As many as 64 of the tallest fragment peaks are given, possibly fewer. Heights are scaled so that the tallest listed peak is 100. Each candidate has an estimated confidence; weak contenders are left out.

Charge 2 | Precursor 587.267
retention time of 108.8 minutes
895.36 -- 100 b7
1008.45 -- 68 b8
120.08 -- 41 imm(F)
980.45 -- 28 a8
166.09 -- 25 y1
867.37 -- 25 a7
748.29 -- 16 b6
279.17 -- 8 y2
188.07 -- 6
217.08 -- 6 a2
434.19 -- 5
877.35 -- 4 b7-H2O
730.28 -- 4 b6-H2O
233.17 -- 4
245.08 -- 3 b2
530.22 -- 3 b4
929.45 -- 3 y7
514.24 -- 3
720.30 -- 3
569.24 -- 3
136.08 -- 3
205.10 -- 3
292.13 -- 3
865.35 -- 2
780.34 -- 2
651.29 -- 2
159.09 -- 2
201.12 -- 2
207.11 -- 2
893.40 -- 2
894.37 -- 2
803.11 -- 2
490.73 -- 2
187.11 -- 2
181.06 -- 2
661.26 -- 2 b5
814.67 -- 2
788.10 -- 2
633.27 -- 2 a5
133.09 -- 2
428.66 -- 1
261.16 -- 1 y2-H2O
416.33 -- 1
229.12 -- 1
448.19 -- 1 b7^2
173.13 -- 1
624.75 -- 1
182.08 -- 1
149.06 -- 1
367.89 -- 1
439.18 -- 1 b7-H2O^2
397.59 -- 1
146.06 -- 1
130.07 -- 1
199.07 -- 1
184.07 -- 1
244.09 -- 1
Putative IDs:
* DEERMSFLF, probability 99%
Share of listed intensity explained: 82%; Backbone bonds with an ion: 6 of 8; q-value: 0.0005; Source protein: Charged multivesicular body protein 7 (CHMP7, Q8WUX9); Neutral mass: 1172.519 Da

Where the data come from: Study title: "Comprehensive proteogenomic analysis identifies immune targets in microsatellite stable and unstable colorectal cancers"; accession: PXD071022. Sample from Homo sapiens. Sample details: material: primary tumor tissue (large intestine); clinical group: colorectal adenocarcinoma; extract: HLA class I peptides (W6/32 immunoprecipitation). These are peptides measured without any protease digest. Measured on Orbitrap Ascend.